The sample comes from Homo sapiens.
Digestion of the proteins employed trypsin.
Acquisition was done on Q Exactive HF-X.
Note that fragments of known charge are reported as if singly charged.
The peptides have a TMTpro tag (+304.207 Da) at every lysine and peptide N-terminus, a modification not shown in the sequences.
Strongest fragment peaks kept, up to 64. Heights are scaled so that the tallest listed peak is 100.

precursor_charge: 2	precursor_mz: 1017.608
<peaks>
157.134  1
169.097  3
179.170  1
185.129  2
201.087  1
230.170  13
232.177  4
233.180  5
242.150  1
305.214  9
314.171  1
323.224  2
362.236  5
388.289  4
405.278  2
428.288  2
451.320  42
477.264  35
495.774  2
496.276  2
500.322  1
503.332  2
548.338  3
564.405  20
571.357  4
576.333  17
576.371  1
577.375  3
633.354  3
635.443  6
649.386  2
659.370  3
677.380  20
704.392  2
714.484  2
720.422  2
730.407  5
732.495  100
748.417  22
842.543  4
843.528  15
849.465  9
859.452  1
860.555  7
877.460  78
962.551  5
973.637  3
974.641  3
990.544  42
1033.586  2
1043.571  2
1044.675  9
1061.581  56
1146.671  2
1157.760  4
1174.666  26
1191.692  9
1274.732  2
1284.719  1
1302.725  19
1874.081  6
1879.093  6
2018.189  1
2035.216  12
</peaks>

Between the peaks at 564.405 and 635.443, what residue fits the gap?
For a gap of 71.038, the match is alanine (A), with residue mass 71.037.

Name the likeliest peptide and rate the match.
{"GDVTAQ(+0.98)IALQPALK": "high"}

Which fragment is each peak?
ion	m/z
y4	732.495
b6	877.460
b8	1061.581
b7	990.544
y1	451.320
b2	477.264
b9	1174.666
b5	748.417
y2	564.405
b4	677.380
b10	1302.725
b3	576.333
y5-NH3	843.528
y7	1044.675
cleaved tag	305.214
a6	849.465
y5	860.555
y3	635.443
b5-H2O	730.407
b1	362.236
a7	962.551
y8	1157.760
a3	548.338
y6 isotope	974.641
b4-H2O	659.370
y6	973.637
PA internal	169.097
a5	720.422
y4-H2O	714.484
a9	1146.671
a10	1274.732
b8-H2O	1043.571
a4	649.386
a8	1033.586
IA internal	185.129
b10-H2O	1284.719
IA-CO internal	157.134
LQ internal	242.150
AQ(+0.98)I internal	314.171
b6-H2O	859.452
AQ(+0.98) internal	201.087